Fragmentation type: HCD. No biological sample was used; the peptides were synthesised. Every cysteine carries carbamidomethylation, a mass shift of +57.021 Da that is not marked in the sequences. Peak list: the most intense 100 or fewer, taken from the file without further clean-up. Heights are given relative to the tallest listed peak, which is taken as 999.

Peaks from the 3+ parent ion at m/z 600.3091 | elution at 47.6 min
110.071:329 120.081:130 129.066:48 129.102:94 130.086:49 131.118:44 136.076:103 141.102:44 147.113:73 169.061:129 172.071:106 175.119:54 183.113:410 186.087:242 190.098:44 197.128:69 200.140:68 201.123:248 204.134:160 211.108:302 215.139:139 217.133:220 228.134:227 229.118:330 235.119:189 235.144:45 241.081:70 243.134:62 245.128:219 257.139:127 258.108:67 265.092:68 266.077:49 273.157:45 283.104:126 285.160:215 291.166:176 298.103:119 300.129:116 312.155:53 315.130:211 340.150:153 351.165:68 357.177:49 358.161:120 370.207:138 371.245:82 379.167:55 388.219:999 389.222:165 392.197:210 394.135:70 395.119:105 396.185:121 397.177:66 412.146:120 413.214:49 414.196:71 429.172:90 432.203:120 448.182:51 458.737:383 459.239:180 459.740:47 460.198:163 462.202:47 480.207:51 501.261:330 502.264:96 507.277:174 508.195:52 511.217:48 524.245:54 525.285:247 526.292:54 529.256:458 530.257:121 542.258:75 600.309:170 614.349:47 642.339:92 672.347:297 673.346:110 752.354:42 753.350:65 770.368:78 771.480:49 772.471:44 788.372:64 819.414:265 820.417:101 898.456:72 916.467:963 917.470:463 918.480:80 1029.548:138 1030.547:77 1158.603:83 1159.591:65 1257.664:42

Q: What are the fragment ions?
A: immonium H (110.071), immonium F (120.081), y_1-H2O (129.102), y_1-NH3 (130.086), y_1 (147.113), internal NG (172.071), internal GQ (186.087), a_2 (200.140), internal EV-CO (201.123), y_2 (204.134), b_2-NH3 (211.108), internal EL-CO (215.139), internal PF-CO (217.133), b_2 (228.134), internal EV (229.118), internal HP (235.119), internal EL (243.134), internal PF (245.128), internal QE (258.108), y_3-H2O (273.157), y_3 (291.166), internal NGQ (300.129), internal GQE (315.130), internal EVE-H2O (340.150), internal QEV (357.177), internal EVE (358.161), y_4-H2O (370.207), y_4 (388.219), y_4 M+1 (389.222), internal PFF (392.197), b_4-NH3 (396.185), b_4 (413.214), internal GQEV (414.196), internal NGQE (429.172), internal FFH (432.203), y_8^2 (458.737), y_8^2 M+1 (459.239), y_8^2 M+2 (459.740), b_5-H2O (524.245), internal PFFH (529.256), internal PFFH M+1 (530.257), b_5 (542.258), prec^3 (600.309), y_6 (672.347), y_6 M+1 (673.346), b_7-H2O (752.354), b_7 (770.368), y_7 (819.414), y_7 M+1 (820.417), y_8-H2O (898.456), y_8 (916.467), y_8 M+1 (917.470), y_8 M+2 (918.480), y_9 (1029.548), y_9 M+1 (1030.547), y_10 (1158.603), y_11 (1257.664)

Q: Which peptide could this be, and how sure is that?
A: LNGQEVELPFFHPSGK
Probability: 99%

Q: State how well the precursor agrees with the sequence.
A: The calculated value is m/z 600.3089, and the resulting error is +0.3 ppm.

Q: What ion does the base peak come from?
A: It is y_4 at m/z 388.219: the last 4 residues (PSGK), charge 1+.